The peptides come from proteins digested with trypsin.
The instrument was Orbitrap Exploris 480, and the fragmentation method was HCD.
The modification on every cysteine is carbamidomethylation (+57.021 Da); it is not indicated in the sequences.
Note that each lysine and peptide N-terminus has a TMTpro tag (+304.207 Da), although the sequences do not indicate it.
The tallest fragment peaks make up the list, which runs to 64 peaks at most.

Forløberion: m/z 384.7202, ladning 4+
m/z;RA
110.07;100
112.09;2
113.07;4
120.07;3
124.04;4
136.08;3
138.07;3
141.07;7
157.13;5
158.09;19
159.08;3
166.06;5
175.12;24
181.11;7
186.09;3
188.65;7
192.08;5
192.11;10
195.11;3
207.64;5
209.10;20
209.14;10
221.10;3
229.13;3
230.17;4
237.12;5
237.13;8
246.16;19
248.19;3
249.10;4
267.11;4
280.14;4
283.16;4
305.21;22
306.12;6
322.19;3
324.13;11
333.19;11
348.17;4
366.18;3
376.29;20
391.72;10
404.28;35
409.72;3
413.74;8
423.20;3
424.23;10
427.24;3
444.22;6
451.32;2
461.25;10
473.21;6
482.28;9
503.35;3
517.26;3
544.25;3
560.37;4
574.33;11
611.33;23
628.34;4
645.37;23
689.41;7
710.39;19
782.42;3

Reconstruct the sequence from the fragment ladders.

Precursor m/z 384.7202 at 4+ works out to 1534.852 Da neutral mass.

Reading from the C-terminal end, the y series starts at water plus a proton (19.018):
y1 175.12: +156.10 = R
y2 246.16: +71.04 = A
y4 482.28: +236.12 = possibly H + V
y5 611.33: +129.05 = E
y6 710.39: +99.06 = V
Beyond the last y ion, up to the whole peptide (MH+): 825.47 = a gap that this step does not resolve

b series | from N-terminus | start H+ (1.007):
b1 404.28: +403.27 = V with the terminal +304.21
b2 503.35: +99.07 = V
b3 560.37: +57.02 = G
b4 689.41: +129.04 = E

Across the two ladders, b 689.41 to the complement of y 710.39: 137.07 = H

These steps get as far as VVGEHVE[gap 236.12]AR, leaving the gaps open.

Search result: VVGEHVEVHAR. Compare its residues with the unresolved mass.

236.12: VH, 236.127 by calculation
The whole peptide comes to 1534.854 Da, against 1534.852 measured.

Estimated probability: 99%
Identified fragments:
m/z 110.07: Imm-H
m/z 404.28: b1
m/z 175.12: y1
m/z 611.33: y5
m/z 305.21: tag ion
m/z 376.29: a1
m/z 209.10: int HA
m/z 710.39: y6
m/z 246.16: y2
m/z 158.09: y1-NH3
m/z 324.13: int GEH
m/z 424.23: y7 2+
m/z 209.14: int HV-CO
m/z 192.11: y3 2+
m/z 482.28: y4
m/z 237.13: int HV
m/z 413.74: b5 2+
m/z 689.41: b4
m/z 181.11: int HA-CO
m/z 306.12: int GEH-H2O
m/z 560.37: b3
m/z 283.16: y7 3+
m/z 249.10: int EH-H2O
m/z 267.11: int EH
m/z 348.17: int EHV-H2O
m/z 503.35: b2
m/z 366.18: int EHV
m/z 229.13: y2-NH3
m/z 517.26: y9 2+
m/z 423.20: int VGEH
m/z 112.09: Imm-R-NH3